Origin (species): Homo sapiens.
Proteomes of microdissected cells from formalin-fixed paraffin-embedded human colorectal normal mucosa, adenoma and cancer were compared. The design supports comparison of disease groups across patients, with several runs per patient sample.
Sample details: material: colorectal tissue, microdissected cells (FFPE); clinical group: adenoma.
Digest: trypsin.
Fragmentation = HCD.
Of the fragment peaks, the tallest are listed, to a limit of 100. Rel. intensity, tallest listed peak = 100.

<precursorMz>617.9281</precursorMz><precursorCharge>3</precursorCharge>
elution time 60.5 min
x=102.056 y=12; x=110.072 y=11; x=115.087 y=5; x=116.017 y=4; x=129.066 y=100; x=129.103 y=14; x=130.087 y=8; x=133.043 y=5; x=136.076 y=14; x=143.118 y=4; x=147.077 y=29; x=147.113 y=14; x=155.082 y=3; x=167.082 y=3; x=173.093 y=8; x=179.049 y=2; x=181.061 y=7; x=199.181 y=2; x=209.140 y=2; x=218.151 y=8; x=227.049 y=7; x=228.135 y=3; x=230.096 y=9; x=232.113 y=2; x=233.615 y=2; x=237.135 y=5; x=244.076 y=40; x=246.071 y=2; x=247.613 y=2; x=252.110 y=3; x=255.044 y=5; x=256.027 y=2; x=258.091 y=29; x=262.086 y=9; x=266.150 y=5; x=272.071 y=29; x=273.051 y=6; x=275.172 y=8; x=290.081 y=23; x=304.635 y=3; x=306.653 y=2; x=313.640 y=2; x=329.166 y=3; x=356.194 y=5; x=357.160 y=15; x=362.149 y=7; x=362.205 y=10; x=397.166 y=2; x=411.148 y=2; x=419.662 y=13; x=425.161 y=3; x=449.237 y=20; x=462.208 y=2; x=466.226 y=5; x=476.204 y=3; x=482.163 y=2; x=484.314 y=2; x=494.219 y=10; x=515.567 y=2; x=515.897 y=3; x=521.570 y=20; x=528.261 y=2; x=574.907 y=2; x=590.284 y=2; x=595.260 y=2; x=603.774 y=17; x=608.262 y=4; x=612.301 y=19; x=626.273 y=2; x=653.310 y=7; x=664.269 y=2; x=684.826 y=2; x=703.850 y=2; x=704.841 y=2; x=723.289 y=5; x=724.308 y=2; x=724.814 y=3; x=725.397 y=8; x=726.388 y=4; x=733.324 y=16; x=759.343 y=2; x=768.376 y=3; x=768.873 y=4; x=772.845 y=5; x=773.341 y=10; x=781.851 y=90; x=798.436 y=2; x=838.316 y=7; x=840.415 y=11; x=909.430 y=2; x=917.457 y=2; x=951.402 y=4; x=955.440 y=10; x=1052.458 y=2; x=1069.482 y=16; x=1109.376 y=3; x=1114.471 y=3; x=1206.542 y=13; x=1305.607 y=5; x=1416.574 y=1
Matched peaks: {"y1": 147.11, "y2": 218.15, "y3": 275.17, "y4": 362.21, "y5": 449.24, "y6": 612.30, "y6++": 306.65, "y8": 840.42, "y9": 955.44, "y10": 1069.48, "y11": 1206.54, "y11++": 603.77, "y12": 1305.61, "y12++": 653.31, "y13++": 733.32, "y14++": 781.85, "y14+++": 521.57, "b2": 290.08, "y1-H2O": 129.10, "y1-NH3": 130.09, "y4-NH3++": 173.09, "y10-NH3": 1052.46, "y11-NH3++": 595.26, "y13-NH3++": 724.81, "y14-H2O++": 772.85, "y14-NH3++": 773.34, "b2-H2O": 272.07, "b9-H2O": 1109.38, "a1": 102.06, "a2": 262.09, "internal GA": 129.07, "internal VH-CO": 209.14, "internal C[Carbamidomethyl]P-CO": 230.10, "internal VH": 237.14, "internal HN": 252.11, "internal C[Carbamidomethyl]P": 258.09, "internal PC[Carbamidomethyl]V": 357.16, "internal C[Carbamidomethyl]VH": 397.17, "internal HNN[Deamidated]D": 482.16, "internal PC[Carbamidomethyl]VH": 494.22, "internal PC[Carbamidomethyl]VHN": 608.26, "internal PC[Carbamidomethyl]VHNN[Deamidated]": 723.29, "H immonium": 110.07, "C(cam) immonium": 133.04, "Y immonium": 136.08}
Interpretation: EC[Carbamidomethyl]PC[Carbamidomethyl]VHNN[Deamidated]DLYSSGAK [0.95]; EC[Carbamidomethyl]PC[Carbamidomethyl]VHN[Deamidated]NDLYSSGAK [0.05]
Positional isomers that this scan does not fully resolve.
Theoretical neutral mass: 1850.7563 Da; Error: +3.3 ppm; Matched intensity: 72%; Backbone bonds with an ion: 13 of 15; Source protein: Mucin-2 (MUC2, Q02817); Precursor neutral mass: 1850.762 Da; Order not fixed by the main ion series: E1-C2, D9-L10